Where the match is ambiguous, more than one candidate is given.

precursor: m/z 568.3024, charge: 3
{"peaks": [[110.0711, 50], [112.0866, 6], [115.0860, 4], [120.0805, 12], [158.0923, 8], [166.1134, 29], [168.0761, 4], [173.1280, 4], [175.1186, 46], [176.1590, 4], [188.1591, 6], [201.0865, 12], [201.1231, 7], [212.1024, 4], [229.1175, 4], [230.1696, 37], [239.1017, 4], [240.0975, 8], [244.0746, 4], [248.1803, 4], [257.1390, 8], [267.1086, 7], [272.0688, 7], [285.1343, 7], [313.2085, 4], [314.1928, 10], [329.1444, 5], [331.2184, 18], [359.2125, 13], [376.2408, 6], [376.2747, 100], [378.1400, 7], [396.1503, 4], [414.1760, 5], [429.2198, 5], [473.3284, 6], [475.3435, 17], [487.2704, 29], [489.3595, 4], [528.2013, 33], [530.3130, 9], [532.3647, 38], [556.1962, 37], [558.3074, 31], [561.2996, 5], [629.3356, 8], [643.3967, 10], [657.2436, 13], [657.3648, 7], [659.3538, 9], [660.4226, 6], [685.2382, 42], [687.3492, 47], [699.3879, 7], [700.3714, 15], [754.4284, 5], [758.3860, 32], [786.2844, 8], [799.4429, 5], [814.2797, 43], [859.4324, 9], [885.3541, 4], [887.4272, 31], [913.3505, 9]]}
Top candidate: [TMT6plex]-T[Phospho]RTEVFEISRR
Probability: 60%
Alternative assignments: [TMT6plex]-TRTEVFEIS[Phospho]RR, probability 25%
Localization is not certain.
Protein's organism: Homo sapiens
Measured neutral mass: 1701.885 Da
Ion assignments under the best match: y1 175.1186, y2 331.2184, y2^2+ 166.1134, y1-NH3 158.0923, y2-H2O 313.2085, y2-NH3 314.1928, b4-H3PO4 699.3879, Imm-R-NH3 112.0866, Imm-F 120.0805, intact tag 230.1696

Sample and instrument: The sample is from Homo sapiens. Recorded for this sample: strain: KKU-100; material: biliary tract cancer cells; extract: whole proteome. Digestion enzyme: trypsin. MS instrument: Q Exactive.